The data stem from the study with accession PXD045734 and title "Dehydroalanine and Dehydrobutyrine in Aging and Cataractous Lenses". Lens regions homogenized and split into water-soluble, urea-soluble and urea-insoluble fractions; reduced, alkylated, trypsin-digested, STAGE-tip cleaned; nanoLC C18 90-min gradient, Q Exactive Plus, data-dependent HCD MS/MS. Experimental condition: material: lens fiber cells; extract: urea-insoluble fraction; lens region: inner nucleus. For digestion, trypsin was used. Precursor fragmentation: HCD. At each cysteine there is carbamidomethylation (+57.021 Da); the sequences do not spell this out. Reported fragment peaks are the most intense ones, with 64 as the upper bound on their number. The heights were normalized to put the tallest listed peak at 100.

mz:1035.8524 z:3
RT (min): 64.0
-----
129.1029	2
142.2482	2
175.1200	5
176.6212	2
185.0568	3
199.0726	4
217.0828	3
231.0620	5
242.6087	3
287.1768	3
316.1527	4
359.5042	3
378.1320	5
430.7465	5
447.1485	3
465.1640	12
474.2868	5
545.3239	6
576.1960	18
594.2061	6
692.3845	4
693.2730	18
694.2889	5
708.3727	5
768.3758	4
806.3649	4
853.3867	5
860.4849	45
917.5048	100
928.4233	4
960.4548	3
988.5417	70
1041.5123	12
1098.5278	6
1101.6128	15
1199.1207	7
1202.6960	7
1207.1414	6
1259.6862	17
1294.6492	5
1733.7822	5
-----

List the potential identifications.
DDFSEVLTQVHEGFELGTLAGPAFAWLR, secure

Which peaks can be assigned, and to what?
y8 = 917.5048; y9 = 988.5417; y7 = 860.4849; b6 = 693.2730; b5-H2O = 576.1960; y12 = 1259.6862; y10 = 1101.6128; b4 = 465.1640; b5 = 594.2061; y4 = 545.3239; y22²⁺ = 1207.1414; b3 = 378.1320; b2 = 231.0620; b15 = 1733.7822; y7²⁺ = 430.7465; y1 = 175.1200; y3 = 474.2868; b7 = 806.3649; y5 = 692.3845; internal SEV = 316.1527; internal SE-H2O = 199.0726; internal SE = 217.0828; b4-H2O = 447.1485

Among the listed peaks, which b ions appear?
b2, b3, b4, b5, b6, b7 and b15.

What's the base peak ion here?
At m/z 917.5048: y8, corresponding to the last 8 residues (GPAFAWLR), charge 1+.